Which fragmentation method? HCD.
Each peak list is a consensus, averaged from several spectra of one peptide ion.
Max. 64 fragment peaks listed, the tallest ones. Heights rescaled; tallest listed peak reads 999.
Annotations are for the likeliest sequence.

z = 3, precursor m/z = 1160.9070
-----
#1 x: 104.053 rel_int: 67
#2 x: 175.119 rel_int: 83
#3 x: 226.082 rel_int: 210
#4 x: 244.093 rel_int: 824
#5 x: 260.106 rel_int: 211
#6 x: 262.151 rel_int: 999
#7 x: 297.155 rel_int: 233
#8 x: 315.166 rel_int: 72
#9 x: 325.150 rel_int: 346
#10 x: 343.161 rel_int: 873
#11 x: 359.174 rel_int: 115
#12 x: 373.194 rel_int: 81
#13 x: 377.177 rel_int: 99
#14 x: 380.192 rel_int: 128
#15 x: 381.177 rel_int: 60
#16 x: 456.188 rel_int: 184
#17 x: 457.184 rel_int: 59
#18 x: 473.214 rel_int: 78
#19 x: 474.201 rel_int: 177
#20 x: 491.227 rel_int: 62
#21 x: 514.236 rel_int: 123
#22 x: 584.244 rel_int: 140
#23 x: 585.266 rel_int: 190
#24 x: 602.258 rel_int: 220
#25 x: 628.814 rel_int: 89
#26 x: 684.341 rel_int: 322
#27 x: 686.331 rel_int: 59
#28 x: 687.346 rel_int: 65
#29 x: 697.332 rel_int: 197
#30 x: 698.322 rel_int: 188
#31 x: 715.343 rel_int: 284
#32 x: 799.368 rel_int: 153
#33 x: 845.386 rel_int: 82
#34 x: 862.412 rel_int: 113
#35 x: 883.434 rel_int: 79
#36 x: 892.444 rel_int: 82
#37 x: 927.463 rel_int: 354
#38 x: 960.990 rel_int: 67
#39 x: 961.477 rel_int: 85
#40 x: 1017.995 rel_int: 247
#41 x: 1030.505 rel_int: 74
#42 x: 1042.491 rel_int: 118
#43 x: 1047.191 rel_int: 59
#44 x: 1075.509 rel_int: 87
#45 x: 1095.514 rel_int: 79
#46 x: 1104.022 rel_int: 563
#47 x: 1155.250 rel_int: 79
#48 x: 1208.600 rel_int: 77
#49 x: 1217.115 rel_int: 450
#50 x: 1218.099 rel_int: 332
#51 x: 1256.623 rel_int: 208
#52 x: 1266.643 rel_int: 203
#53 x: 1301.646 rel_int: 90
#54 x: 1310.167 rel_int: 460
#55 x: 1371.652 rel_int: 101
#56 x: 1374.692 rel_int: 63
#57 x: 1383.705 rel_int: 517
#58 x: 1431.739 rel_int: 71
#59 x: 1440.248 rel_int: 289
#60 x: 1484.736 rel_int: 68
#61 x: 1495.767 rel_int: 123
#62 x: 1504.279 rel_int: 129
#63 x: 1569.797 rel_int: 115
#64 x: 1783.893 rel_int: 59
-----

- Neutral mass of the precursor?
  The expression (m/z − 1.00728) × 3 evaluates to 3479.699 Da.

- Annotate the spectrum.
  * 175.119 = y1 +R
* 262.151 = y2 +S
* 377.177 = y3 +D
* 514.236 = y4 +H
* 684.341 = y6 +VA
* 799.368 = y7 +D
* 927.463 = y8 +K
* 1042.491 = y9 +D
* 1256.623 = y11 +TL
* 628.814 = y11^2
* 1371.652 = y12 +D
* 686.331 = y12^2
* 1484.736 = y13 +I
* 1783.893 = y16 +GLE
* 892.444 = y16^2
* 1017.995 = y18^2 +NH
* 1075.509 = y19^2 +D
* 1104.022 = y20^2 +G
* 1266.643 = y23^2 +VLL
* 244.093 = b2 +EN
* 343.161 = b3 +V
* 474.201 = b4 +M
* 602.258 = b5 +Q
* 715.343 = b6 +L
* 862.412 = b7 +F
* 883.434 = y16-18^2
* 1095.514 = y20-17^2
* 1208.600 = y22-17^2
* 1301.646 = y24-17^2
* 1374.692 = y25-18^2
* 226.082 = b2-18
* 325.150 = b3-18
* 456.188 = b4-18
* 584.244 = b5-18
* 697.332 = b6-18
* 698.322 = b6-17
* 845.386 = b7-17
* 1030.505 = b9-18
* 315.166 = a3
* 687.346 = a6
* 260.106 = MQ internal
* 359.174 = VMQ internal
* 373.194 = MQL internal
* 473.214 = NVMQ internal
* 104.053 = M immonium
* 457.184 = b4-18+i

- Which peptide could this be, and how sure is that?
  1. ENVMQLFSVLLGDNHGLEIDTLDKDVAHDSR [99%]

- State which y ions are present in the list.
  y1, y2, y3, y4, y6, y7, y8, y9, y11, y12, y13, y16, y18, y19, y20 and y23.

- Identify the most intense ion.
  The peak at m/z 262.151 comes from y2, that is, the last 2 residues (SR), charge 1+.

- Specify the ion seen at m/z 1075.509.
  m/z 1075.509 corresponds to y19^2, i.e. the last 19 residues (DNHGLEIDTLDKDVAHDSR), charge 2+.

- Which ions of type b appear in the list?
  b2, b3, b4, b5, b6 and b7.